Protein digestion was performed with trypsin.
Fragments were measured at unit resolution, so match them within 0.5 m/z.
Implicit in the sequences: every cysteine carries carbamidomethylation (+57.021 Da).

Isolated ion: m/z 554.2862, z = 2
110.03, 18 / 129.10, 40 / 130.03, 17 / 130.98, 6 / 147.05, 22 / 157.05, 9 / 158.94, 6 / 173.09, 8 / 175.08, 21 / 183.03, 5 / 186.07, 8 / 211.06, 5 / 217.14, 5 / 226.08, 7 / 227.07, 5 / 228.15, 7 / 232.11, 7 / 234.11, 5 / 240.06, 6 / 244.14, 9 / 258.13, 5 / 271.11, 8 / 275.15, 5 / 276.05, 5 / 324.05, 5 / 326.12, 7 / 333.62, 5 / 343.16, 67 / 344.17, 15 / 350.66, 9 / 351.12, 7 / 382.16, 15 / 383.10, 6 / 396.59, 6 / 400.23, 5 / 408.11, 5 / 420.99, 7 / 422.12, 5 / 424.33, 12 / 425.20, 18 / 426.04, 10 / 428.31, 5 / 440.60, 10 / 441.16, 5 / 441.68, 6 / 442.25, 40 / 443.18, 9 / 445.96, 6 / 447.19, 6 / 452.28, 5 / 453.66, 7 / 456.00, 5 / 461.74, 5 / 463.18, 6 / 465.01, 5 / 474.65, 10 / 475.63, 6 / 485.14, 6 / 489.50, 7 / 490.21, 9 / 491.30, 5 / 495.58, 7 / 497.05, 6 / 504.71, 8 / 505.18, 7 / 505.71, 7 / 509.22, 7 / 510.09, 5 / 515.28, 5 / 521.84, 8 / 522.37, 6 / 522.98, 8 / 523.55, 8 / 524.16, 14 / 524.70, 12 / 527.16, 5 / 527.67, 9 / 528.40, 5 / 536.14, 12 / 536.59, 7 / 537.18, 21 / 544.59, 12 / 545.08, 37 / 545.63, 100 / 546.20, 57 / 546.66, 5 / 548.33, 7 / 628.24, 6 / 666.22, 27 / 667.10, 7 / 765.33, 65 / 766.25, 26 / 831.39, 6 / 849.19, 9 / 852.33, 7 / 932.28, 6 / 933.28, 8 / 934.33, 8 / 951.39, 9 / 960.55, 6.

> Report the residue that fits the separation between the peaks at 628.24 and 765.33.
For a gap of 137.09, the match is histidine (H), with residue mass 137.06.

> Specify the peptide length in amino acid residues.
It has 10 residues.

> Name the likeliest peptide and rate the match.
  RADHGEPIGR [high]

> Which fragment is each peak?
immonium H = 110.03 | a1 = 129.10 | y1-H2O = 157.05 | y1 = 175.08 | b2-NH3 = 211.06 | b2 = 228.15 | y2 = 232.11 | b3-NH3 = 326.12 | b3 = 343.16 | b7^2+ = 382.16 | y4-NH3 = 425.20 | y8^2+ = 440.60 | y4 = 442.25 | y4 iso1 = 443.18 | a4 = 452.28 | b4-NH3 = 463.18 | a5 = 509.22 | b5 = 537.18 | precursor-H2O^2+ = 545.63 | precursor-NH3^2+ = 546.20 | y6 = 628.24 | b6 = 666.22 | b6 iso1 = 667.10 | y7 = 765.33 | y7 iso1 = 766.25 | y9 = 951.39

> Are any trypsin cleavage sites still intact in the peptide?
After R1; 1 in total.

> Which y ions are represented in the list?
y1, y2, y4, y6, y7, y8 and y9.